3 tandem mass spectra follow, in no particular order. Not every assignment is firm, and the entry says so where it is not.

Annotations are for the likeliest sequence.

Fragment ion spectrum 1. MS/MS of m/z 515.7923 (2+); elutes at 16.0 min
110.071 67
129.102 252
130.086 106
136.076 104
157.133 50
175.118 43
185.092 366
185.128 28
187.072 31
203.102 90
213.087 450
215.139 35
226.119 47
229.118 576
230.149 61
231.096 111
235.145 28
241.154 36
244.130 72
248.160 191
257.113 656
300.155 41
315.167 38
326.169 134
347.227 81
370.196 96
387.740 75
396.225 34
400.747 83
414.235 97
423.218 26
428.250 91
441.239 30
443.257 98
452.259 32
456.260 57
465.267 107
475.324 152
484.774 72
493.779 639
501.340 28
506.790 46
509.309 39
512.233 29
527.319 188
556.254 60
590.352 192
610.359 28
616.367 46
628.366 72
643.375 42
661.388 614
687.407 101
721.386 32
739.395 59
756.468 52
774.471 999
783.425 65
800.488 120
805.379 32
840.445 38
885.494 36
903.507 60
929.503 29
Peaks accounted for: 248.160 [y2 +TK], 347.227 [y3 +V], 475.324 [y4 +K], 590.352 [y5 +D], 661.388 [y6 +A], 774.471 [y7 +L], 387.740 [y7++], 903.507 [y8 +E], 452.259 [y8++], 257.113 [b2 +(+26)-TE], 370.196 [b3 +L], 441.239 [b4 +A], 556.254 [b5 +D], 783.425 [b7 +KV], 129.102 [y1-H2O], 130.086 [y1-NH3], 230.149 [y2-H2O], 643.375 [y6-H2O], 756.468 [y7-H2O], 885.494 [y8-H2O], 443.257 [y8-H2O++], 423.218 [b4-H2O], 229.118 [a2], 506.790 [precursor-H2O++], 157.133 [LA-CO internal], 185.128 [LA internal], 187.072 [AD internal], 244.130 [DK internal], 300.155 [LAD internal], 315.167 [ADK internal], 414.235 [ADKV internal], 428.250 [LADK internal]
Peptide: (+26)-TELADKVTK
Est. probability: 70%
Not ruled out: anything else - 30%
Precursor neutral mass: 1029.570 Da

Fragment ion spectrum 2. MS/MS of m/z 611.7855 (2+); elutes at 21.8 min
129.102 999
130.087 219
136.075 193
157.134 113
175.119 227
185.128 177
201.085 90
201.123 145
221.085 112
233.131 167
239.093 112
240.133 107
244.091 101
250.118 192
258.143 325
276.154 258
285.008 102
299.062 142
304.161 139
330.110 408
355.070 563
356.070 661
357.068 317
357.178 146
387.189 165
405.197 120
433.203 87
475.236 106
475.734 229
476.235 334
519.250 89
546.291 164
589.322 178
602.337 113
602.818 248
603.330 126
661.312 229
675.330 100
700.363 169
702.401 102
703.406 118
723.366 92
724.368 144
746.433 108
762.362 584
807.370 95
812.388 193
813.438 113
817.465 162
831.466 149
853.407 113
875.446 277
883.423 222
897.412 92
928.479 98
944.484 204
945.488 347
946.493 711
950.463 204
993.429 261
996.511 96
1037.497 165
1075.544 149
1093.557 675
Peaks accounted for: 175.119 [y1 +R], 304.161 [y2 +E], 433.203 [y3 +E], 546.291 [y4 +L], 661.312 [y5 +D], 762.362 [y6 +T], 875.446 [y7 +I], 201.085 [b2 +EA], 330.110 [b3-H2O]
Peptide: EAM(ox)ITDLEER
Est. probability: 99%
Mods: oxidation on M3
Elemental formula: C49H83N13O21S
Calculated mass: 1221.5547 Da
Protein: Myosin-9 (Myh9, Q8VDD5)
Precursor neutral mass: 1221.556 Da
Residues whose order the peaks leave open: E1-A2

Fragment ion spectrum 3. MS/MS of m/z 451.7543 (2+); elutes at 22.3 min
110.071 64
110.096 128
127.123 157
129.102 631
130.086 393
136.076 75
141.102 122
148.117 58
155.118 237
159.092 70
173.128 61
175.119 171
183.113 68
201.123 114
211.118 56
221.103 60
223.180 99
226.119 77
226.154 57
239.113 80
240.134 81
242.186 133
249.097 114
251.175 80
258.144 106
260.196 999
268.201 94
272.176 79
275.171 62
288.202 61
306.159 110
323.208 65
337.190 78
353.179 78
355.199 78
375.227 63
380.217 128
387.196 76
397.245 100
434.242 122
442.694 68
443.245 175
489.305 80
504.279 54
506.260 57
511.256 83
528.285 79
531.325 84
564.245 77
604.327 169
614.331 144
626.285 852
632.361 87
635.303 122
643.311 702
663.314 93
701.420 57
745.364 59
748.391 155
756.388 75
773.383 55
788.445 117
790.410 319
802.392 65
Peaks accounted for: 260.196 [y2 +LK], 375.227 [y3 +D], 506.260 [y4 +M], 635.303 [y5 +E], 748.391 [y6 +L], 155.118 [b1 +(+26)-K], 268.201 [b2 +L], 397.245 [b3 +E], 528.285 [b4 +M], 643.311 [b5 +D], 756.388 [b6 +L], 129.102 [y1-H2O], 130.086 [y1-NH3], 242.186 [y2-H2O], 251.175 [b2-NH3], 380.217 [b3-NH3], 511.256 [b4-NH3], 626.285 [b5-NH3], 127.123 [a1], 443.245 [precursor-NH3++]
Peptide: (+26)-KLEMDLK
Est. probability: 90%
Mods: an acetaldehyde adduct on the N-terminus
Calculated mass: 901.4943 Da
Protein: Myosin-9 (Myh9, Q8VDD5)
Precursor neutral mass: 901.494 Da
Residues whose order the peaks leave open: none

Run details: Sample: Mus musculus. Immunoprecipitates run into SDS-PAGE separation gel, excised, in-gel trypsin digestion; nano reverse-phase C18 capillary LC (acetonitrile/formic acid gradient), ESI, Orbitrap Fusion Lumos / Q Exactive tandem MS. The protease here was trypsin. Instrument: Orbitrap Fusion Lumos; fragmentation: HCD.